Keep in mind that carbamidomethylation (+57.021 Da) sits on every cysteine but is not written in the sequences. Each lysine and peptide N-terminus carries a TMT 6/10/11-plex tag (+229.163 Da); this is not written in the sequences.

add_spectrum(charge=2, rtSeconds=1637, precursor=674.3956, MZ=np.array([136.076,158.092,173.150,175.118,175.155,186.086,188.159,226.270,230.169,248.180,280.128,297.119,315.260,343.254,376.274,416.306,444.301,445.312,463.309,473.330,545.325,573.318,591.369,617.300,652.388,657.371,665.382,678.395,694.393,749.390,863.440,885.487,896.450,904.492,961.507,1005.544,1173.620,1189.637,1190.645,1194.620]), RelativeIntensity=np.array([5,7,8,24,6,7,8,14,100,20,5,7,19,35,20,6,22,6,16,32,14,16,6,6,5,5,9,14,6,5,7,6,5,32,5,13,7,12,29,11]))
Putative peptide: LTPESQSK, almost certain, 99%
Elemental formula: C53[13C]8H104N12[15N]2O19 | Mass error: -3.3 ppm | Intensity explained: 52% | Protein match: Synaptojanin-1 (SYNJ1, O43426) | Location: 1219-1226 | Taxon: Homo sapiens | Precursor neutral mass: 1346.777 Da | Order taken from the database: P3-E4
Ion assignments:
- intact tag, 230.169
- a1, 315.260
- b1, 343.254
- y1, 376.274
- a2, 416.306
- b2, 444.301
- y2, 463.309
- y3, 591.369
- b4-H2O, 652.388
- precursor-H2O++, 665.382
- y4, 678.395
- b6, 885.487
- y6, 904.492
- y7, 1005.544

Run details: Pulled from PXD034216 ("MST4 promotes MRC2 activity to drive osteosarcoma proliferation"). The biological source of the sample is Homo sapiens. Sample details: strain: SaOS-2; material: osteosarcoma cells; tmt mix: MST4 overexpression and empty vector control, three replicates each. The digesting enzyme was trypsin. These are HCD spectra acquired on Orbitrap Fusion.